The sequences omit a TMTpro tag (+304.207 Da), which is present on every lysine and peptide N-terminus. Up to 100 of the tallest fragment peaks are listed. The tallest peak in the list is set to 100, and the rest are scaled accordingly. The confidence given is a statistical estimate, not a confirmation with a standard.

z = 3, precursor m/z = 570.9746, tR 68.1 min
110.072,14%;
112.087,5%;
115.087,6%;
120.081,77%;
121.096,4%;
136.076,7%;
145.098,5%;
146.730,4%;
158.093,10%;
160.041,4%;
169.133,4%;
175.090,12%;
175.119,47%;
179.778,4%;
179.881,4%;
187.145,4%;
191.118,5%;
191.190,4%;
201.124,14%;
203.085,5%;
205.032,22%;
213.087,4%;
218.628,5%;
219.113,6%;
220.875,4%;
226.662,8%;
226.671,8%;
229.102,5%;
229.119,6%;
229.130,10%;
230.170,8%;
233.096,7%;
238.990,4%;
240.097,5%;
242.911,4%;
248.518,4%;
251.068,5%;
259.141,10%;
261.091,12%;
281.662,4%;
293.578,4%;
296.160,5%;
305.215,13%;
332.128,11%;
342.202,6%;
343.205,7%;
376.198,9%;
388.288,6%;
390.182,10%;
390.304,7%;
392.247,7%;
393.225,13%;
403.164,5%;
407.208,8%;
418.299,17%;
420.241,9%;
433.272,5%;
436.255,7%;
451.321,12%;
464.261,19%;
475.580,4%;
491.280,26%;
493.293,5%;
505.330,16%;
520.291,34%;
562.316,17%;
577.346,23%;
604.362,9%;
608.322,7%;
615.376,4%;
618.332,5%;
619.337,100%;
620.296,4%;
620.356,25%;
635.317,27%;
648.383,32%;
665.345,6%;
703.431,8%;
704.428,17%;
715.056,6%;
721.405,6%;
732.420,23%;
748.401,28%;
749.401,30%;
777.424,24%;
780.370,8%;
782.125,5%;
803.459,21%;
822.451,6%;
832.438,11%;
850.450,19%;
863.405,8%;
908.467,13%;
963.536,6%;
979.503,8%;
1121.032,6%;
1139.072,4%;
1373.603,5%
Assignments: {"112.087": "R-NH3 immonium", "120.081": "F immonium", "158.093": "y1-NH3", "175.090": "internal AM-CO", "175.119": "y1", "191.118": "internal AF-CO", "203.085": "internal AM", "219.113": "internal AF", "229.130": "y2-NH3", "233.096": "internal ME-CO", "261.091": "internal ME", "305.215": "whole tag", "332.128": "internal AME", "376.198": "y3-NH3", "392.247": "a1", "393.225": "y3", "403.164": "internal AMEA", "420.241": "b1", "464.261": "y4", "491.280": "b2", "562.316": "b3", "577.346": "y5", "619.337": "b4", "648.383": "y6", "704.428": "a5", "732.420": "b5", "777.424": "y7", "803.459": "b6", "908.467": "y8", "979.503": "y9"}
Top hit: DAAGIAMEAIAFAR
ID confidence: 0.99
Precursor mass error: -4.4 ppm
Backbone bonds with an ion: 12 of 13
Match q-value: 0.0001
Protein match: Signal recognition particle receptor subunit alpha (SRPRA, P08240)
Taxon: Homo sapiens
Residues whose order the peaks leave open: F12-A13

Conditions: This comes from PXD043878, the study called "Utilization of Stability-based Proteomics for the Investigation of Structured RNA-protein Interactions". Species: Homo sapiens. Sample conditions: strain: LNCaP; material: nuclear lysate. Protein cleavage by trypsin. Note that the data were acquired on Orbitrap Exploris 480 with HCD fragmentation.